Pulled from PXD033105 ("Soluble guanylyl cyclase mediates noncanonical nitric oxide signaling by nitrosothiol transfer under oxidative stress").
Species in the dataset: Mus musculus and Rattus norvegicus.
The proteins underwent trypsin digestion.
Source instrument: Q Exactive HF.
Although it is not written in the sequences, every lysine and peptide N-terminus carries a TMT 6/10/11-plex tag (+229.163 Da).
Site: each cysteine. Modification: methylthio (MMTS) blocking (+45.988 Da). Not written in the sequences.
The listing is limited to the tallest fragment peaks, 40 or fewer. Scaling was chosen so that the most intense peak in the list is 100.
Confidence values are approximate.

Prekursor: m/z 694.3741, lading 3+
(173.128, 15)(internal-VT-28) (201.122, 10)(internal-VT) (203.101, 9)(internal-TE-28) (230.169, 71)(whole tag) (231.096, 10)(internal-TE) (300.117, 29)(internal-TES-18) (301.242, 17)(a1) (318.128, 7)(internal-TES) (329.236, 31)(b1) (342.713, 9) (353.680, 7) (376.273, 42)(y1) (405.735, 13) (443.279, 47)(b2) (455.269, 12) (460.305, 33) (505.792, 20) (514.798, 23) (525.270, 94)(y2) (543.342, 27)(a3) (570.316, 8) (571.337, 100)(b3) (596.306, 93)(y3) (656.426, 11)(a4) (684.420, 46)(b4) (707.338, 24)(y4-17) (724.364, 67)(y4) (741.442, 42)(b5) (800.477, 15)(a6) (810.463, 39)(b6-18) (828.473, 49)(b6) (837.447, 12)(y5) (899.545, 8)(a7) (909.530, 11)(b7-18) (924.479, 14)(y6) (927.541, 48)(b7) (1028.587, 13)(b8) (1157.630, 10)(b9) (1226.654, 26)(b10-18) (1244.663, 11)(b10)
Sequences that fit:
1. VNQIGSVTESLQACK 50%
2. VNQIGSVTESIQACK 50%
Neutral mass: 2080.100 Da